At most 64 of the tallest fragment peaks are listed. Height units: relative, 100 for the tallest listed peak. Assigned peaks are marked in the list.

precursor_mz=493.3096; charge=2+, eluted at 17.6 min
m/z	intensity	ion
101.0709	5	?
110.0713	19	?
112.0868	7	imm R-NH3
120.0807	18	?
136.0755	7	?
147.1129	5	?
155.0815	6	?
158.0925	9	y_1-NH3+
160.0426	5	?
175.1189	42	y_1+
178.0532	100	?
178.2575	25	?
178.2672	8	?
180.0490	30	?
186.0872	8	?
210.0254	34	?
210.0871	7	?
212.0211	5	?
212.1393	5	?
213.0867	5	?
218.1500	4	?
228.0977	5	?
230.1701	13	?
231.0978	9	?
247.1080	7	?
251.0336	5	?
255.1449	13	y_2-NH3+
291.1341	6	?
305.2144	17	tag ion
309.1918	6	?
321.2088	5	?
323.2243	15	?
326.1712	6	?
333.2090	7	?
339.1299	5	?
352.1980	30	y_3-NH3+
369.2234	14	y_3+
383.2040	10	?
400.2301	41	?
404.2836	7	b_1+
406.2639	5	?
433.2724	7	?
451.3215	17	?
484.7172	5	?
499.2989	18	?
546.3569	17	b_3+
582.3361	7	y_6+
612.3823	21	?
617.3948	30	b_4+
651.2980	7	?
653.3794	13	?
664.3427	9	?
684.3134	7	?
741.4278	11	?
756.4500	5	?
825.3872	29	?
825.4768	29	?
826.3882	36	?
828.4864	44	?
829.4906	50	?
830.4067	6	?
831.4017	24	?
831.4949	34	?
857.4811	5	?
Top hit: [+304.2071]-VAAAPPR
Confidence: good
Calculated mass: 984.6041 Da
Error: +0.5 ppm
Intensity explained: 19%
From protein: Cdc42 effector protein 4 (Cdc42ep4, Q9JM96)
Residues: 324-330
Taxon: Mus musculus
Precursor neutral mass: 984.605 Da
Order taken from the database: none

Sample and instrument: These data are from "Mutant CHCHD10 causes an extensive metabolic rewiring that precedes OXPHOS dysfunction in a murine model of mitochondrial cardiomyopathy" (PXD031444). Sample source (organism): Mus musculus. Sample conditions: material: heart. The sample was digested using trypsin. Recorded with HCD fragmentation (instrument: Orbitrap Fusion Lumos).